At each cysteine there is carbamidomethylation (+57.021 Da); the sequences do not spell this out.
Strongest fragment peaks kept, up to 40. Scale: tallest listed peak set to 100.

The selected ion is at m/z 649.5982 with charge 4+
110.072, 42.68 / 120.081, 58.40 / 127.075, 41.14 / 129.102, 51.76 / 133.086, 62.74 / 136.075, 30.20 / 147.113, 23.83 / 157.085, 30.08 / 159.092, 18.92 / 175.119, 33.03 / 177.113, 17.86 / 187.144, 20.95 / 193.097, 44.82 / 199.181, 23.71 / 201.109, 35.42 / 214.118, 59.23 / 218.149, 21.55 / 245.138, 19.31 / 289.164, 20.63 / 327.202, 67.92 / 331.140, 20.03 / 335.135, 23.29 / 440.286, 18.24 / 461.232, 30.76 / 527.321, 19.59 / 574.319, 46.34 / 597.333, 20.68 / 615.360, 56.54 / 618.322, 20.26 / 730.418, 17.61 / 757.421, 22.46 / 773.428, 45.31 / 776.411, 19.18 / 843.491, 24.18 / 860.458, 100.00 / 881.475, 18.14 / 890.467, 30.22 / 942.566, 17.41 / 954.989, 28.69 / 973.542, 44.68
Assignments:
y1: 147.113
y2: 218.149
y4: 461.232
y5: 574.319
b6: 757.421
b13(2+): 776.411
b15(2+): 890.467
b16(2+): 954.989
y1-H2O: 129.102
H immonium: 110.072
Ranked matches:
* RKLETELQTLHSDLDELLNEAK	0.90
PTMs: none
Molecular formula: C111H187N31O40
Monoisotopic mass: 2594.3552 Da
Precursor mass error: +3.3 ppm
Cleavages seen: 8 of 21
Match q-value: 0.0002
Source protein: Myosin heavy chain, muscle (GEV33_005107, A0A8J6HQ90)
Position in protein: 2130-2151
Taxon: Tenebrio molitor
Precursor neutral mass: 2594.364 Da

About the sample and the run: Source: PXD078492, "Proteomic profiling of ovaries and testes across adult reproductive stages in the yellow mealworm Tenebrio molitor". This sample is of Tenebrio molitor origin. Sample details: material: ovary; time: 1 days post-eclosion. For digestion, trypsin was used. The peptide ions were fragmented by HCD; the mass spectrometer was Q Exactive HF.